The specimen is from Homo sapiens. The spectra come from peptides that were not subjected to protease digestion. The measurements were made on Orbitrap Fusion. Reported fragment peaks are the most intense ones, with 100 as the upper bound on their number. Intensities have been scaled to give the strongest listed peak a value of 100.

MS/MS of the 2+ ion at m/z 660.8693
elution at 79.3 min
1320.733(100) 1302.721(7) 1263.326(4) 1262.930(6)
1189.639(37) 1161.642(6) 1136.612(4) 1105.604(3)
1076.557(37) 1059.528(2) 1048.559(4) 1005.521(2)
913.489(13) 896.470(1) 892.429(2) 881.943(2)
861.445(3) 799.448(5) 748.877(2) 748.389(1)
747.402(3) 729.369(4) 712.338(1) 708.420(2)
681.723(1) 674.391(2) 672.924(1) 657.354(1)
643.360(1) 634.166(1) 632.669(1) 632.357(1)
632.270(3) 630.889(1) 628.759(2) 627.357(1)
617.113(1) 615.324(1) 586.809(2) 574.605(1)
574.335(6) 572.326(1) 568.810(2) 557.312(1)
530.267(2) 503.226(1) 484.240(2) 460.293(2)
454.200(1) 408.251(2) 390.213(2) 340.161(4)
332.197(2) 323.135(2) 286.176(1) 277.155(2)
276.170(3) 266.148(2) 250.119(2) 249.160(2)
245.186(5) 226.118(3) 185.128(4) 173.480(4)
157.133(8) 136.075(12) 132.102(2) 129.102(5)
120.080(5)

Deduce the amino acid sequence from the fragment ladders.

The neutral mass calculated from the precursor m/z 660.8693 and charge 2+ is 1319.724 Da.

With water plus a proton (19.018) as the starting point, the y ladder from the C-terminus reads:
y1 132.102: +113.084 = L/I
y2 245.186: +113.084 = L/I
y3 408.251: +163.065 = Y
y ion 747.402: +339.151 = an unread stretch
y ion 861.445: +114.043 = N
y ion 1136.612: +275.167 = possibly F + K (order not shown)
Remaining mass between the last y ion and MH+: 184.12 = possibly A + L/I (order not shown)

From a start of one proton (1.007), the b ions read from the N-terminal end:
b2 185.128: +184.121 = possibly A + L/I (order not shown)
b3 332.197: +147.069 = F
b4 460.293: +128.096 = K
b5 574.335: +114.042 = N
b7 799.448: +225.113 = possibly P + Q (order not shown)
b8 913.489: +114.041 = N
b9 1076.557: +163.068 = Y
b10 1189.639: +113.082 = L/I
MH+ minus water minus the last b ion: 113.08 = L/I

So far the sequence reads [gap 184.121]FKN[gap 225.113]NYLL, with masses in place of the unread parts. Mass does not tell L from I, so L stands for either.

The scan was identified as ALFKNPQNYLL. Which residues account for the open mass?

184.121 Da is AL, whose residues add up to 184.121.
225.113 Da is PQ, whose residues add up to 225.111.
Whole peptide: calculated 1319.724 Da, measured 1319.724.

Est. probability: 0.99
Peak annotations: 120.08 [immonium F]; 132.10 [y1]; 136.08 [immonium Y]; 157.13 [a2]; 185.13 [b2]; 226.12 [internal PQ]; 245.19 [y2]; 249.16 [internal YL-CO]; 276.17 [internal FK]; 277.16 [internal YL]; 332.20 [b3]; 340.16 [internal NPQ]; 390.21 [internal FKN]; 408.25 [y3]; 460.29 [b4]; 503.23 [internal PQNY]; 530.27 [b9-NH3++]; 557.31 [b5-NH3]; 568.81 [y9++]; 574.34 [b5]; 586.81 [b10-NH3++]; 747.40 [y6]; 799.45 [b7]; 861.45 [y7]; 896.47 [b8-NH3]; 913.49 [b8]; 1048.56 [a9]; 1059.53 [b9-NH3]; 1076.56 [b9]; 1136.61 [y9]; 1161.64 [a10]; 1189.64 [b10]; 1320.73 [precursor]